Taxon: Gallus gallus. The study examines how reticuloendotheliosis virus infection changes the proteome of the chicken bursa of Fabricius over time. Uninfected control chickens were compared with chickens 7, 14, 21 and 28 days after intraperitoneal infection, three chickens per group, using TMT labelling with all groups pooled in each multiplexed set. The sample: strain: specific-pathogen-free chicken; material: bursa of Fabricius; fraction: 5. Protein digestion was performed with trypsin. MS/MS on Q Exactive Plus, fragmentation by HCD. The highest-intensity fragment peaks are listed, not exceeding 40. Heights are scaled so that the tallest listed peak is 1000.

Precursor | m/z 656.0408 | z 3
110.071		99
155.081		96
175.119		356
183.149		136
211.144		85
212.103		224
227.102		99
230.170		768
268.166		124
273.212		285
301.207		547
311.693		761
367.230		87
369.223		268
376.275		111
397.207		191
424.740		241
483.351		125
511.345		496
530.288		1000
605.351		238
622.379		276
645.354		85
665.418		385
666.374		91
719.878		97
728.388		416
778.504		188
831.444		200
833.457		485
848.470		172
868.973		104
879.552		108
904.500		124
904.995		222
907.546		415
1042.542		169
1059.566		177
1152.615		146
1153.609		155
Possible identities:
- [+229.1629]-APLPGLEPNPEPRPPR [0.99]
PTMs: a TMT 6/10/11-plex tag on the N-terminus | Theoretical neutral mass: 1965.0999 Da | Precursor error: +0.3 ppm | Explained intensity: 88% | Precursor neutral mass: 1965.101 Da
Ion assignments:
155.081: int. PG
175.119: y1+
183.149: int. PL-CO
211.144: int. PL
212.103: int. PN
227.102: int. EP
230.170: intact tag
268.166: int. LPG
273.212: a1+
301.207: b1+
311.693: y5++
369.223: y3+
397.207: int. PGLE
424.740: y7++
483.351: a3+
511.345: b3+
530.288: y9++
605.351: y5-NH3+
622.379: y5+
665.418: b5+
719.878: y13-NH3++
728.388: y13++
778.504: b6+
831.444: y7-NH3+
833.457: y15++
848.470: y7+
879.552: a7+
907.546: b7+
1042.542: y9-NH3+
1059.566: y9+